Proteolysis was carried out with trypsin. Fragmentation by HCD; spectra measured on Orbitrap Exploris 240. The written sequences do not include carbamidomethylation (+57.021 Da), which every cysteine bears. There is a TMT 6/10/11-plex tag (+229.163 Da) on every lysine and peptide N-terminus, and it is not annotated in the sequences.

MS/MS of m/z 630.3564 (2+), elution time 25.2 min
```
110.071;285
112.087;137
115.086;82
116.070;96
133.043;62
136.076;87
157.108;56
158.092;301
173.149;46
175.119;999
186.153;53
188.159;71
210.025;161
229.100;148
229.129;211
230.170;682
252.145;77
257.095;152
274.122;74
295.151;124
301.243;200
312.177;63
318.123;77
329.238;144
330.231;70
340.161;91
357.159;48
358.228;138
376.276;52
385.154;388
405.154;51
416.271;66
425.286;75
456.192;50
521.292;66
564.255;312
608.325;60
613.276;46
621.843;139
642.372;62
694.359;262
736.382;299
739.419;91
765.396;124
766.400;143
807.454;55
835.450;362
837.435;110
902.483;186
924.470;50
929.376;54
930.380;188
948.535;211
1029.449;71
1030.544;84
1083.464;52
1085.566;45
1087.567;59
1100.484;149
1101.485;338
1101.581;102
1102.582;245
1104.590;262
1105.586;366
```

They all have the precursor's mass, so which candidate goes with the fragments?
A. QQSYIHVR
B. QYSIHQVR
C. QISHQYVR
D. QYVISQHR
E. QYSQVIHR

E

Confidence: firm
Annotation: {"175.119": "y1", "230.170": "cleaved tag", "835.450": "b5", "158.092": "y1-NH3", "736.382": "b4", "110.071": "imm. H", "948.535": "b6", "902.483": "y7", "621.843": "p-NH3++", "358.228": "b1", "112.087": "imm. R-NH3", "295.151": "y2-NH3", "739.419": "y6", "136.076": "imm. Y", "330.231": "a1", "521.292": "b2", "312.177": "y2", "608.325": "b3", "157.108": "y1-H2O", "807.454": "a5"}